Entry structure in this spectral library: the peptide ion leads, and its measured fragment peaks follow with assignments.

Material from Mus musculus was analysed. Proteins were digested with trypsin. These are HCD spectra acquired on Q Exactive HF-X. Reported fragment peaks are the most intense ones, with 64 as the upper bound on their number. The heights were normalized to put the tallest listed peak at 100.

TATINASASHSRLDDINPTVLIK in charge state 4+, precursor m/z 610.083
170.06: 13%
173.09: 29% b(2)
173.13: 10%
186.09: 6%
187.14: 60% y(3)^2+
199.18: 9%
215.14: 14%
217.18: 6%
221.08: 9%
228.13: 6%
239.09: 16%
256.13: 6% b(3)-18
260.20: 11% y(2)
274.14: 6% b(3)
285.01: 6%
299.06: 17%
329.18: 6% int. TIN
335.73: 8% y(6)^2+
355.07: 100%
373.08: 6%
373.28: 9% y(3)
411.26: 6% int. PTVL
415.04: 9%
419.00: 5%
476.95: 6%
496.33: 6%
577.85: 14%
589.28: 6%
592.83: 8%
593.08: 6%
608.01: 6%
632.40: 8%
634.30: 6%
641.33: 6% b(7)-18
646.39: 27%
670.45: 22% y(6)
672.92: 9%
673.44: 6%
684.37: 9% y(19)^3+
691.33: 7%
706.71: 12%
742.44: 6% y(13)^2+
744.42: 12%
744.74: 9%
761.86: 5% b(15)-18^2+
781.36: 13%
781.87: 6%
790.42: 7%
798.40: 9%
830.91: 7%
845.42: 6%
854.48: 14% y(15)^2+
888.43: 7%
889.99: 10% y(16)^2+
896.45: 12%
896.94: 6%
897.57: 6% y(8)
933.50: 26% y(17)^2+
969.03: 17% y(18)^2+
993.46: 8%
1008.51: 7%
1017.53: 6% y(19)-17^2+
1026.05: 41% y(19)^2+
1123.52: 6%
Probability correct: 99%